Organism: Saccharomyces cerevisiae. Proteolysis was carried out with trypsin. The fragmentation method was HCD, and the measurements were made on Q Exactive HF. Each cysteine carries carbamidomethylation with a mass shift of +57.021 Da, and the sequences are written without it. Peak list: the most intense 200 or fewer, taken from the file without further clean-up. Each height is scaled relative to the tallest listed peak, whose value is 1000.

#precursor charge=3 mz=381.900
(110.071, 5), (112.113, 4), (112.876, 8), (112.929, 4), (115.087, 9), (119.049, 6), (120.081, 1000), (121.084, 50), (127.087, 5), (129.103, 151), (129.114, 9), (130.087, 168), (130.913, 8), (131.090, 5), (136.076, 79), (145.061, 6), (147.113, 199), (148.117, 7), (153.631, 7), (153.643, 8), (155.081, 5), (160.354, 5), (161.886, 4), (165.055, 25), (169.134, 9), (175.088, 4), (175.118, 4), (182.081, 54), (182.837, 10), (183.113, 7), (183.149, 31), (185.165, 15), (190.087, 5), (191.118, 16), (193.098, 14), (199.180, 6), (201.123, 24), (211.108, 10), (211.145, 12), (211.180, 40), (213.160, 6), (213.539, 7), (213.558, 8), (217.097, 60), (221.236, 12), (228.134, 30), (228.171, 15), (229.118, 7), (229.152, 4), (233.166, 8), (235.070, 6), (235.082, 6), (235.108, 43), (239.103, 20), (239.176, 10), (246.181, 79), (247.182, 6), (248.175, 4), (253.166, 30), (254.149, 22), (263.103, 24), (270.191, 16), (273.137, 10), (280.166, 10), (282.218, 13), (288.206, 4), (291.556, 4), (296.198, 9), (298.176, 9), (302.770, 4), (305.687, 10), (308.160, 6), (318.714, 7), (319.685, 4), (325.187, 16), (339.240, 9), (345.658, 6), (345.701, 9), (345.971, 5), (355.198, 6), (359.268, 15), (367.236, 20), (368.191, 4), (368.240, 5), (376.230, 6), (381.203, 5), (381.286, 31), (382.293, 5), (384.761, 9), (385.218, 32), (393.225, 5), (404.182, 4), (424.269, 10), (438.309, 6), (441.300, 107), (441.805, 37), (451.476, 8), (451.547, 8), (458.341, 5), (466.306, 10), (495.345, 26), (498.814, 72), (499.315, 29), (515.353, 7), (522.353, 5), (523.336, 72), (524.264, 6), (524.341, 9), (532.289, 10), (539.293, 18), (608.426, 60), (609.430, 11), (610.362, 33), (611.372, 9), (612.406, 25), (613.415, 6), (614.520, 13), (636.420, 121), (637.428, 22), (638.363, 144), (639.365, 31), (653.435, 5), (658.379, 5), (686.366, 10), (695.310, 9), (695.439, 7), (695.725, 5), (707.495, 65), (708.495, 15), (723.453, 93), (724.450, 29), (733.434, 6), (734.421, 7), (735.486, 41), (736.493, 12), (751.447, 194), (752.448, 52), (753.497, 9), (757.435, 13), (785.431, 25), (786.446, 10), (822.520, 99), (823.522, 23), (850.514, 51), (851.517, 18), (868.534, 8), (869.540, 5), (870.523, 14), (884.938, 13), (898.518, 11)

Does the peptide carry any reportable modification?
Nope.

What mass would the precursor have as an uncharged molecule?
(m/z − 1.00728) × 3 = 1142.678 Da.

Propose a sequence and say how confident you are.
FDLRPGVLVK (99%)

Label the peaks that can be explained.
120.081 = F immonium; 121.084 = F immonium isotope; 127.087 = int(PG-CO); 129.103 = y1-H2O+; 129.114 = R immonium; 130.087 = y1-NH3+; 131.090 = y1-NH3+ isotope; 147.113 = y1+; 148.117 = y1+ isotope; 155.081 = int(PG); 185.165 = int(VL-CO); 201.123 = int(DL-CO); 213.160 = int(VL); 228.171 = y2-H2O+; 229.118 = int(DL); 229.152 = y2-NH3+; 235.108 = a2+; 246.181 = y2+; 247.182 = y2+ isotope; 254.149 = int(PGV); 263.103 = b2+; 270.191 = int(LR); 359.268 = y3+; 367.236 = int(PGVL); 368.240 = int(PGVL) isotope; 376.230 = p-NH3+++; 384.761 = y7++; 385.218 = int(DLR); 424.269 = int(LRPG); 441.300 = y8++; 441.805 = y8++ isotope; 466.306 = int(PGVLV); 498.814 = y9++; 499.315 = y9++ isotope; 515.353 = y5+; 532.289 = b4+; 612.406 = y6+; 613.415 = y6+ isotope; 686.366 = b6+; 757.435 = a7+; 785.431 = b7+; 870.523 = a8+; 898.518 = b8+

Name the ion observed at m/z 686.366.
m/z 686.366 is b6+: the first 6 residues (FDLRPG), charge 1+.